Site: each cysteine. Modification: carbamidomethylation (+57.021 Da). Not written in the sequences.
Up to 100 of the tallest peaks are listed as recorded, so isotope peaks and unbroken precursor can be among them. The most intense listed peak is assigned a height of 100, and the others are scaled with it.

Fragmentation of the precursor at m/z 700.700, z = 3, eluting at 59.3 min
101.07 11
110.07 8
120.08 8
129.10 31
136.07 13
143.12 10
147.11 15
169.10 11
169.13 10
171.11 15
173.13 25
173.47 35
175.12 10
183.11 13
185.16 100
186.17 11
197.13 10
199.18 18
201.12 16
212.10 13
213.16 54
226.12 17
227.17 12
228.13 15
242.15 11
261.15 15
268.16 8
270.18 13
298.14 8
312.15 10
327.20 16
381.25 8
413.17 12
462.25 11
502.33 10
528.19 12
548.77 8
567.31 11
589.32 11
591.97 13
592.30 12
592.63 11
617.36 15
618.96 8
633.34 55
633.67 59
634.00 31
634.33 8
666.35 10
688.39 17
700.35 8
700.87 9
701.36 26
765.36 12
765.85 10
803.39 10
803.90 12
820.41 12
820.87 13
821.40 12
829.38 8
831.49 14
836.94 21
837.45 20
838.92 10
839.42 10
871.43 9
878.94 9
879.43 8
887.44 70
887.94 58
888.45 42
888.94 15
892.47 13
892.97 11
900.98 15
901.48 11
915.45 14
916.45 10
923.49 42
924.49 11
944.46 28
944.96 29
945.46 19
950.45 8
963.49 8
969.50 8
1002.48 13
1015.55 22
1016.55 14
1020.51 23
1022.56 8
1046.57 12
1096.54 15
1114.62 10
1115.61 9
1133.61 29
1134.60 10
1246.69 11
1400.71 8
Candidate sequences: {"VINPAEDDLSSQTIDKLNK": 0.99}
Mods: none; Calculated monoisotopic mass: 2099.0746 Da; Matched intensity: 43%; Backbone bonds with an ion: 12 of 18; Order taken from the database: V1-I2, E6-D8, S11-Q12, T13-I14, K16-L17
Peak identities: [(185.16, "a2"), (887.44, "y16++"), (887.94, "y16++ isotope"), (213.16, "b2"), (888.45, "y16++ 2nd isotope"), (129.10, "y1-H2O"), (944.96, "y17++ isotope"), (1133.61, "y10"), (944.46, "y17++"), (945.46, "y17++ 2nd isotope"), (327.20, "b3"), (617.36, "y5"), (147.11, "y1"), (261.15, "y2"), (831.49, "y7"), (591.97, "y16+++"), (592.30, "y16+++ isotope"), (528.19, "int. PAEDD"), (1046.57, "y9"), (413.17, "int. PAED"), (803.90, "y14++ isotope"), (567.31, "y10++"), (101.07, "Q immonium"), (1246.69, "y11"), (592.63, "y16+++ 2nd isotope"), (186.17, "a2 isotope"), (502.33, "y4"), (1134.60, "y10 isotope"), (839.42, "y15++ isotope"), (838.92, "y15++"), (803.39, "y14++"), (878.94, "y16-NH3++"), (950.45, "b9-NH3"), (298.14, "int. PAE")]

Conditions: organism=Labeo rohita. Experimental condition: material: intestine tissue; treatment: vehicle (PBS injection); time: 48 hours post infection. Cleaved with trypsin. Acquisition: HCD on Orbitrap Fusion.